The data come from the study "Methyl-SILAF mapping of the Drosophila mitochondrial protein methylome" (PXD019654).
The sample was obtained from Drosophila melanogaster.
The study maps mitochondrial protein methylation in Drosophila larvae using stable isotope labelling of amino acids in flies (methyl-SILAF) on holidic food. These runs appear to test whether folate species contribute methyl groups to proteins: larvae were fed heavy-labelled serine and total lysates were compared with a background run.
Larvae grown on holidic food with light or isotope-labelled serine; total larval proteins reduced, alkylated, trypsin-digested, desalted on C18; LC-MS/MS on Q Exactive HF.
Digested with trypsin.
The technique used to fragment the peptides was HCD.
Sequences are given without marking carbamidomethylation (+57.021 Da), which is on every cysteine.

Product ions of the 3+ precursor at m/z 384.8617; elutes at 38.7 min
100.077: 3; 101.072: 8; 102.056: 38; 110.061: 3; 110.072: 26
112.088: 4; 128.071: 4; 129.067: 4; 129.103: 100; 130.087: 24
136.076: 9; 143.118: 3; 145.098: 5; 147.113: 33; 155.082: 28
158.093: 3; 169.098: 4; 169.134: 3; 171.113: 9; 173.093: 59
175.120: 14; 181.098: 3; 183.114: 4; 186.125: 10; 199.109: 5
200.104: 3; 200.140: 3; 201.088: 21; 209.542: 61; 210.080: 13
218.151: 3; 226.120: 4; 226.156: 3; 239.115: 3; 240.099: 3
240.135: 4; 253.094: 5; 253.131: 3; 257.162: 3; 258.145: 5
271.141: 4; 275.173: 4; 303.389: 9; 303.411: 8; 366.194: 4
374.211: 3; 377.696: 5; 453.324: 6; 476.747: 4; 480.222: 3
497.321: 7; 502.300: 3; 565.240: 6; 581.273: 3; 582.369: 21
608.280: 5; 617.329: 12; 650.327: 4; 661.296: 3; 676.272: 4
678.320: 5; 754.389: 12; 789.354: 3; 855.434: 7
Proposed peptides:
  AEPTHDNLQK: 99%
PTMs: none
Chemical formula: C48H77N15O18
Bonds covered: 7 of 9
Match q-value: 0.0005
Protein's organism: Drosophila melanogaster
Precursor neutral mass: 1151.563 Da
Order taken from the database: A1-E2, N7-L8
Peak labels:
100.077: 3 [?]; 101.072: 8 [imm. Q]; 102.056: 38 [imm. E]; 110.061: 3 [?]; 110.072: 26 [imm. H]
112.088: 4 [?]; 128.071: 4 [?]; 129.067: 4 [?]; 129.103: 100 [y1-H2O+]; 130.087: 24 [y1-NH3+]
136.076: 9 [?]; 143.118: 3 [?]; 145.098: 5 [?]; 147.113: 33 [y1+]; 155.082: 28 [?]
158.093: 3 [?]; 169.098: 4 [?]; 169.134: 3 [?]; 171.113: 9 [?]; 173.093: 59 [a2+]
175.120: 14 [?]; 181.098: 3 [?]; 183.114: 4 [?]; 186.125: 10 [?]; 199.109: 5 [?]
200.104: 3 [?]; 200.140: 3 [?]; 201.088: 21 [b2+]; 209.542: 61 [?]; 210.080: 13 [?]
218.151: 3 [?]; 226.120: 4 [?]; 226.156: 3 [?]; 239.115: 3 [?]; 240.099: 3 [?]
240.135: 4 [?]; 253.094: 5 [?]; 253.131: 3 [?]; 257.162: 3 [y2-H2O+]; 258.145: 5 [y2-NH3+]
271.141: 4 [?]; 275.173: 4 [y2+]; 303.389: 9 [?]; 303.411: 8 [?]; 366.194: 4 [?]
374.211: 3 [?]; 377.696: 5 [y6++]; 453.324: 6 [?]; 476.747: 4 [y8++]; 480.222: 3 [int HDNL]
497.321: 7 [?]; 502.300: 3 [y4+]; 565.240: 6 [int PTHDN]; 581.273: 3 [?]; 582.369: 21 [?]
608.280: 5 [?]; 617.329: 12 [y5+]; 650.327: 4 [?]; 661.296: 3 [?]; 676.272: 4 [?]
678.320: 5 [int PTHDNL]; 754.389: 12 [y6+]; 789.354: 3 [?]; 855.434: 7 [y7+]